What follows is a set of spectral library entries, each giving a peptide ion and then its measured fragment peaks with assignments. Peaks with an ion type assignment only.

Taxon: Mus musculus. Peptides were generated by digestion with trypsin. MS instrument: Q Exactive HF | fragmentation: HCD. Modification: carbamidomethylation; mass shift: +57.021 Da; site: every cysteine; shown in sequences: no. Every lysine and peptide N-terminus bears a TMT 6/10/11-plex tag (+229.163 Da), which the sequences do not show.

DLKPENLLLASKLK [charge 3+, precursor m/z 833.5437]
230.170 100 tag ion
345.197 24 b1
376.276 27 y1
408.273 6 b3++
458.282 9 b2
471.350 8 y2-H2O
489.360 13 y2
521.321 9 b5++
559.389 5 y6++
578.342 20 b6++
634.885 13 b7++
691.428 9 b8++
787.545 9 a3
815.540 27 b3
846.616 7 y3
933.651 17 y4
1004.687 19 y5
1117.771 17 y6
1155.676 5 b6
1230.859 10 y7
1684.075 8 y11
Probability: 0.99